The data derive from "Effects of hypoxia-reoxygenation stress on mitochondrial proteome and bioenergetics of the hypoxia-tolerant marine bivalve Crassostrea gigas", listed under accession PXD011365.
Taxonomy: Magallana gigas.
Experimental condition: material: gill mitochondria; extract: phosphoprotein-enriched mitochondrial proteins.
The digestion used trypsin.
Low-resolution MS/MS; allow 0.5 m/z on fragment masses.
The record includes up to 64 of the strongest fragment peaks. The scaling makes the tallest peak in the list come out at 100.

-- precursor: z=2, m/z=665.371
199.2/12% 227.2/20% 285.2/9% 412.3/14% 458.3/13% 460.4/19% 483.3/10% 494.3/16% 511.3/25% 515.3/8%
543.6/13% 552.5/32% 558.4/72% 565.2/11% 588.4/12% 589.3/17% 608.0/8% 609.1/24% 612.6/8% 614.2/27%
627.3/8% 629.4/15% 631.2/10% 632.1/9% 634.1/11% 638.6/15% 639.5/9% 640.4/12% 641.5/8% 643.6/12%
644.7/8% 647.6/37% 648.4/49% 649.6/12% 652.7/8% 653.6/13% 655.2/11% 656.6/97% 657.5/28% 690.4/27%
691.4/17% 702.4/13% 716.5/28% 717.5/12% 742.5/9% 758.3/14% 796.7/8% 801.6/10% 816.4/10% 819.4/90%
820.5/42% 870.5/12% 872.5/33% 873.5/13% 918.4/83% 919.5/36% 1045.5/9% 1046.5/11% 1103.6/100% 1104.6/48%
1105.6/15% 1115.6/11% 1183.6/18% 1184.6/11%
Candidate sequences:
- LLGQVETEDVVK: highly likely
Calculated monoisotopic mass: 1328.7187 Da
Bond coverage: 9 of 11
Measured neutral mass: 1328.727 Da
Order not shown by the fragments: D9-V11
Peak assignments:
m/z 1103.6: y10+
m/z 656.6: precursor-H2O++
m/z 819.4: y7+
m/z 918.4: y8+
m/z 1104.6: y10+ iso1
m/z 820.5: y7+ iso1
m/z 919.5: y8+ iso1
m/z 552.5: y10++
m/z 690.4: y6+
m/z 511.3: b5+
m/z 609.1: y11++
m/z 227.2: b2+
m/z 460.4: y4+
m/z 1183.6: b11+
m/z 589.3: y5+
m/z 494.3: b5-NH3+
m/z 412.3: b4+
m/z 870.5: b8+
m/z 199.2: a2+
m/z 640.4: b6+
m/z 1046.5: y9+
m/z 1184.6: b11+ iso1
m/z 483.3: a5+